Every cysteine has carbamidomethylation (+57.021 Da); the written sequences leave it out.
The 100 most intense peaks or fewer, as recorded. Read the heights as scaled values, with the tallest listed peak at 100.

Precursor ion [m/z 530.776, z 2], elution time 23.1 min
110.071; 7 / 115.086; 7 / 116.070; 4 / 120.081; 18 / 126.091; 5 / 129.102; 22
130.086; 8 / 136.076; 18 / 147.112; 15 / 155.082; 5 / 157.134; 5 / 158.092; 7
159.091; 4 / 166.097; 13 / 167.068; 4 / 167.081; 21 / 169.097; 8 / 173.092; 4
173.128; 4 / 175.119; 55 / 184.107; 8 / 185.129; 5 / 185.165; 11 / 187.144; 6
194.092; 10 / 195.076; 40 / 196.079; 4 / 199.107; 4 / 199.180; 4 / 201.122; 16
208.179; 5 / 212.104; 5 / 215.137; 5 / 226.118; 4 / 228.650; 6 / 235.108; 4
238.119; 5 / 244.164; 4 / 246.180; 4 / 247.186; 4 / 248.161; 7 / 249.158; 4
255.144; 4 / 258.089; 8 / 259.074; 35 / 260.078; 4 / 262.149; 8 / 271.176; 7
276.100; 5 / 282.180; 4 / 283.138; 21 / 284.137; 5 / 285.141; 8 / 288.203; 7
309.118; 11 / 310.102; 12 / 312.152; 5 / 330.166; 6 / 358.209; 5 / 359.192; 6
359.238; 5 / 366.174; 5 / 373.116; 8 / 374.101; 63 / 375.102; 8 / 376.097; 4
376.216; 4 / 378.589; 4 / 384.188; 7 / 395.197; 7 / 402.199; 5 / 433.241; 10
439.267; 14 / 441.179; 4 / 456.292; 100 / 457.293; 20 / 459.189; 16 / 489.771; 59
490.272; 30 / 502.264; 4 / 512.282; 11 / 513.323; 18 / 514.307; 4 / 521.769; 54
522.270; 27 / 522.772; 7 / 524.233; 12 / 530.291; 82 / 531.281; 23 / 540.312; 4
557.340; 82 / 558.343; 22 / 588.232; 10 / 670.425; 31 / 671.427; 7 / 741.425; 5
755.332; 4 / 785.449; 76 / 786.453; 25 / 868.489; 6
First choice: QM[Oxidation]DITPAIR
P(correct): 99%
Mods: oxidation on M2 | Matched intensity: 53% | Backbone bonds with an ion: 7 of 8 | Precursor neutral mass: 1059.537 Da | Order not shown by the fragments: Q1-M2
Identified fragments: int(AI-CO) 157.134; y1-NH3+ 158.092; int(PA) 169.097; y1+ 175.119; int(AI) 185.129; int(IT-CO) 187.144; int(TP) 199.107; b2-CH4SO+ 212.104; int(IT) 215.137; y4++ 228.650; b2-H2O+ 258.089; b2-NH3+ 259.074; b2-NH3+ iso1 260.078; y2-NH3+ 271.176; b2+ 276.100; int(PAI) 282.180; y2+ 288.203; int(DIT-H2O) 312.152; int(DIT) 330.166; y3+ 359.238; b3-H2O+ 373.116; b3-NH3+ 374.101; b3-NH3+ iso1 375.102; y4-NH3+ 439.267; y4+ 456.292; y4+ iso1 457.293; p-H2O++ 521.769; p-H2O++ iso1 522.270; p-H2O++ iso2 522.772; y5-NH3+ 540.312; y5+ 557.340; y5+ iso1 558.343; b5-NH3+ 588.232; y6+ 670.425; y6+ iso1 671.427; b7-H2O+ 755.332; y7+ 785.449; y7+ iso1 786.453; y8-CH4SO+ 868.489

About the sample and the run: enzyme=trypsin. The fragmentation method was HCD, and the measurements were made on Q Exactive.